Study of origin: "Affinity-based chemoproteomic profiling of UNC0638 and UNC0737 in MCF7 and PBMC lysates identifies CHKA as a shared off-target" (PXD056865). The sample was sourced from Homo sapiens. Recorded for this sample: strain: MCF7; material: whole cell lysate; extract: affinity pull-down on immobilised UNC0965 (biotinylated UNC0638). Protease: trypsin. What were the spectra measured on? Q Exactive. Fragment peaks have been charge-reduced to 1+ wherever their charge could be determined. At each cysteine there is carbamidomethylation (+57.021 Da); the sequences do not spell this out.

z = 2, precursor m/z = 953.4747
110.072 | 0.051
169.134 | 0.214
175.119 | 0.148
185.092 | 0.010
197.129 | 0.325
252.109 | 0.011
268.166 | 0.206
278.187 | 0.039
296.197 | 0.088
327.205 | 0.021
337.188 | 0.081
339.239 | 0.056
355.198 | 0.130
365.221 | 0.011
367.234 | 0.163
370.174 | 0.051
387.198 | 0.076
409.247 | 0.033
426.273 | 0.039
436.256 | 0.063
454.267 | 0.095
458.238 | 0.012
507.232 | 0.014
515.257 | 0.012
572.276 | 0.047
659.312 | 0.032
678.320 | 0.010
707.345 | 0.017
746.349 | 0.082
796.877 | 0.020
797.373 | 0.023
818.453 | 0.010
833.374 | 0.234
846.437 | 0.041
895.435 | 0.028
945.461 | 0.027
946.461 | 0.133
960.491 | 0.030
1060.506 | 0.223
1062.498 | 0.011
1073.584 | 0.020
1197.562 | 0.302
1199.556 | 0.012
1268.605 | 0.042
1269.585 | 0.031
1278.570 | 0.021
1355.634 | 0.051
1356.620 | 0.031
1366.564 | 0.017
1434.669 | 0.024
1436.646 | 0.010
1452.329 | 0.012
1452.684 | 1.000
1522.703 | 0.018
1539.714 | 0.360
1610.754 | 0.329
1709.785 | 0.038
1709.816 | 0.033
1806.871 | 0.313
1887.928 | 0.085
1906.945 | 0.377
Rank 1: VPVASPSAHNISSSGGAPDR
Confidence in the match: confident
Modified residues: none; Theoretical neutral mass: 1904.9341 Da; Precursor mass error: +0.4 ppm; Taxon: Homo sapiens; Precursor neutral mass: 1904.935 Da
Assigned peaks: y1+ +R (175.119), y3+ +PD (387.198), y4+ +A (458.238), y5+ +G (515.257), y6+ +G (572.276), y7+ +S (659.312), y8+ +S (746.349), y9+ +S (833.374), y10+ +I (946.461), y11+ +N (1060.506), y12+ +H (1197.562), y13+ +A (1268.605), y14+ +S (1355.634), y14++ (678.320), y15+ +P (1452.684), y16+ +S (1539.714), y17+ +A (1610.754), y18+ +V (1709.816), y19+ +P (1806.871), b2+ +VP (197.129), b3+ +V (296.197), b4+ +A (367.234), b5+ +S (454.267), b10+ (960.491), b11+ +I (1073.584), y3-NH3+ (370.174), y15-H2O+ (1434.669), y16-NH3+ (1522.703), y17-H2O++ (796.877), y17-NH3++ (797.373), y19-NH3++ (895.435), b3-H2O+ (278.187), b5-H2O+ (436.256), a2+ (169.134), a4+ (339.239), a5+ (426.273), internal SP (185.092), internal HN (252.109), internal PVA (268.166), internal PVAS (355.198), internal PSAHN (507.232), immonium H (110.072)